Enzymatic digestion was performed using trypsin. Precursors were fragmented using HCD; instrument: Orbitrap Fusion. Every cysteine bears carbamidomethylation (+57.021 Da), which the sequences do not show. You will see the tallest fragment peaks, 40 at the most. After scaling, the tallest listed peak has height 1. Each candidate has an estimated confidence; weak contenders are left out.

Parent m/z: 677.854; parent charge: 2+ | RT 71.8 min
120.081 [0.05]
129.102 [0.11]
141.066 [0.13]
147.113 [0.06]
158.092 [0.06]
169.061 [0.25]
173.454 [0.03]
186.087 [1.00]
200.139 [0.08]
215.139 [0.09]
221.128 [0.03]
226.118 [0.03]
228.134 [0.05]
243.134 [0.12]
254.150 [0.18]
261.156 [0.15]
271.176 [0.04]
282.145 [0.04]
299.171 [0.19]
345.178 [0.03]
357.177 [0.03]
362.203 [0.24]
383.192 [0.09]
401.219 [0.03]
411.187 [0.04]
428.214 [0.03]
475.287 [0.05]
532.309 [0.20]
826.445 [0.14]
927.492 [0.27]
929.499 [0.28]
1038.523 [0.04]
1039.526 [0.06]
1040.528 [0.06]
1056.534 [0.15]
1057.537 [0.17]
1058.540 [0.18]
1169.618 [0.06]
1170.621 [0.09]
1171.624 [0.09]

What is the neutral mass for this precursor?
Taking the proton mass 1.00728 off the m/z and then multiplying by 2 gives 1353.693 Da.

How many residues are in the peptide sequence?
Peptide length = 12 residues.

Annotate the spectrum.
y1+ +K = 147.113, y2+ +N = 261.156, y3+ +T = 362.203, y4+ +L = 475.287, y5+ +G = 532.309, y7+ +FF = 826.445, y8+ +T = 927.492, y9+ +E = 1056.534, y10+ +L = 1169.618, b2+ +AN = 186.087, b3+ +L = 299.171, b4+ +E = 428.214, y1-H2O+ = 129.102, y3-NH3+ = 345.178, y9-H2O+ = 1038.523, b2-NH3+ = 169.061, b3-NH3+ = 282.145, b4-NH3+ = 411.187, a2+ = 158.092, a3+ = 271.176, internal NL-CO = 200.139, internal LT = 215.139, internal NL = 228.134, internal LE = 243.134, internal NLE = 357.177, imm F = 120.081, y9+ 13C = 1057.537, y9+ 13C2 = 1058.540

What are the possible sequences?
ANLETFFGLTNK (prob. 0.99)

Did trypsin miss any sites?
Missed cleavages: none.

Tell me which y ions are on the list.
y1, y2, y3, y4, y5, y7, y8, y9 and y10.

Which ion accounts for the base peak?
The peak at m/z 186.087 comes from b2+, that is, the first 2 residues (AN), charge 1+.